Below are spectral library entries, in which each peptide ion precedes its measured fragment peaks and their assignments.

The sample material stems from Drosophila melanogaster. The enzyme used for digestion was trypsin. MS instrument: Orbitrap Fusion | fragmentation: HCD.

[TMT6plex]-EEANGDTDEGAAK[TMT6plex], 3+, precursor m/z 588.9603
110.071[42] 133.061[7] 136.076[18] 143.081[7] 148.075[30] 158.092[7]
171.076[6] 175.119[31] 176.160[6] 181.061[6] 185.092[6] 193.097[51]
199.071[13] 212.103[6] 213.087[8] 217.082[16] 226.082[7] 227.066[10]
230.066[6] 230.170[66][whole tag] 240.098[11] 241.082[9] 244.092[10] 245.076[9]
267.108[6] 288.203[6] 317.202[11] 327.129[6] 359.212[12][b(1)+] 376.275[100][y(1)+]
382.135[6] 389.250[7] 445.260[17] 447.312[58][y(2)+] 475.344[30] 488.255[26][b(2)+]
490.319[7] 500.281[6] 517.309[10] 518.349[16][y(3)+] 559.292[27][b(3)+] 560.287[50]
566.860[10] 575.371[44][y(4)+] 576.392[20] 577.314[9] 602.371[5] 627.377[9]
660.352[5] 673.335[16][b(4)+] 674.318[7] 687.424[6] 688.345[25] 730.356[12][b(5)+]
731.339[6] 789.391[8] 817.386[17][a(6)+] 828.357[9][b(6)-NH3+] 845.384[24][b(6)+] 846.369[14]
1018.497[10][y(8)-NH3+] 1021.509[6] 1061.461[15][b(8)+] 1062.443[7]
Confidence in the match: 0.99